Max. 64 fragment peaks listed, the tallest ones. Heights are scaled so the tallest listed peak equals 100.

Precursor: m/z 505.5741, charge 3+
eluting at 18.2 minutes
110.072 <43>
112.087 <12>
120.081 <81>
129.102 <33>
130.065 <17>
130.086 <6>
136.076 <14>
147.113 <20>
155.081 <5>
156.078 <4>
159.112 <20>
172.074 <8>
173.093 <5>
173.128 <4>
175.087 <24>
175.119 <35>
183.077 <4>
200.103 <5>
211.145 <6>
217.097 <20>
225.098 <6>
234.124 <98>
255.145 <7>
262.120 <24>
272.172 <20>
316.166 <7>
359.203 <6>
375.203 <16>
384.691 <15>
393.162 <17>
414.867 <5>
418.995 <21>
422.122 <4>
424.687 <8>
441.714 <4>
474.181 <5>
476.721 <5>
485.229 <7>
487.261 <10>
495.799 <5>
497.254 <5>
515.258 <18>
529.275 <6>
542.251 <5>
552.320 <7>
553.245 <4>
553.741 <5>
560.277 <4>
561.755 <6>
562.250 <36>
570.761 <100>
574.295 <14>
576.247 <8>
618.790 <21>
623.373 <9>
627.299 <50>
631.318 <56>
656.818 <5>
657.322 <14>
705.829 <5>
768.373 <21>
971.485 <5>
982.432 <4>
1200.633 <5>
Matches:
1) NFIGNSNHGSQSPR (0.99)
PTMs: none | Chemical formula: C62H95N23O22 | Precursor error: -1.1 ppm | Intensity explained: 66% | Bond coverage: 12 of 13 | Source protein: Histone-lysine N-methyltransferase MECOM (MECOM, Q03112) | Position in protein: 1028-1041 | Taxon: Homo sapiens | Precursor neutral mass: 1513.700 Da | Order taken from the database: N1-F2
Matched peaks: 175.119 y1, 272.172 y2, 359.203 y3, 487.261 y4, 574.295 y5, 631.318 y6, 316.166 y6++, 768.373 y7, 384.691 y7++, 441.714 y8++, 485.229 y9++, 542.251 y10++, 570.761 y11++, 627.299 y12++, 262.120 b2, 375.203 b3, 255.145 y2-NH3, 476.721 y9-NH3++, 561.755 y11-H2O++, 562.250 y11-NH3++, 618.790 y12-NH3++, 234.124 a2, 172.074 int. GN, 110.072 imm H, 112.087 imm R-NH3, 120.081 imm F

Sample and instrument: The sample analysed here came from Homo sapiens. For digestion, trypsin was used. The data were collected using HCD fragmentation.